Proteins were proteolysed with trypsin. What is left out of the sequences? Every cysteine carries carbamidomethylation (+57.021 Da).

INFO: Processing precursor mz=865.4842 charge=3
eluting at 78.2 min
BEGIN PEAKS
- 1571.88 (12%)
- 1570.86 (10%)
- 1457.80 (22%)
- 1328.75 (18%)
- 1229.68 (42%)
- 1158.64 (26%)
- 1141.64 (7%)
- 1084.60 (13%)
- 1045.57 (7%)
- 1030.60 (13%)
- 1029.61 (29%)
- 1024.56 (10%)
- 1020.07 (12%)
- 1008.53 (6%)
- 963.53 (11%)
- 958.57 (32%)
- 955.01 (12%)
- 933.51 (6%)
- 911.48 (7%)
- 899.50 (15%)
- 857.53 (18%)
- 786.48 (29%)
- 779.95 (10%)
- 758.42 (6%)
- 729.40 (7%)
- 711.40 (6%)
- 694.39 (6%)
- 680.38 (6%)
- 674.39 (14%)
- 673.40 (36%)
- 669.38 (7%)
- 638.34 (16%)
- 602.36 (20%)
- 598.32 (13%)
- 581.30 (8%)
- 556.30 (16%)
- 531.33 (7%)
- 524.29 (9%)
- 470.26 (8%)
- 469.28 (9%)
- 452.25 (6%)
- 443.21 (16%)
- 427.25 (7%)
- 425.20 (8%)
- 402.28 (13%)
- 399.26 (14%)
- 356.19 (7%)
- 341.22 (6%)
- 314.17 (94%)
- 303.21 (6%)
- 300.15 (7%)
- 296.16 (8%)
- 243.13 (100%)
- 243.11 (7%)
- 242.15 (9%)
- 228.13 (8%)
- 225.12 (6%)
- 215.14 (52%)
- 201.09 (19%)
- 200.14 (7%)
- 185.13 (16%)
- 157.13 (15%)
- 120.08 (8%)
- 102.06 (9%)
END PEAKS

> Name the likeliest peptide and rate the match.
IEALELQNLLEVAEATAIAAEVRK
Assignment confidence: 0.99
Alternative assignments: none

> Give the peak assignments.
102.06 Imm-E, 157.13 internal AL-CO, 185.13 internal AL, 200.14 internal NL-CO, 201.09 internal EA, 215.14 a2, 225.12 b2-H2O, 228.13 internal NL, 242.15 internal LQ, 243.11 internal QN, 243.13 b2, 296.16 b3-H2O, 300.15 internal EVA, 303.21 y2, 314.17 b3, 341.22 internal NLL, 399.26 a4, 402.28 y3, 427.25 b4, 443.21 internal EALE, 469.28 internal LQNL, 470.26 internal NLLE, 531.33 y4, 556.30 b5, 602.36 y5, 669.38 b6, 673.40 y6, 729.40 y14++, 786.48 y7, 857.53 y8, 899.50 y17++, 911.48 b8, 955.01 y18-NH3++, 958.57 y9, 963.53 y18++, 1020.07 y19++, 1024.56 b9, 1029.61 y10, 1084.60 y20++, 1158.64 y11, 1229.68 y12, 1328.75 y13, 1457.80 y14, 1570.86 y15

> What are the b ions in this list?
b2, b3, b4, b5, b6, b8 and b9.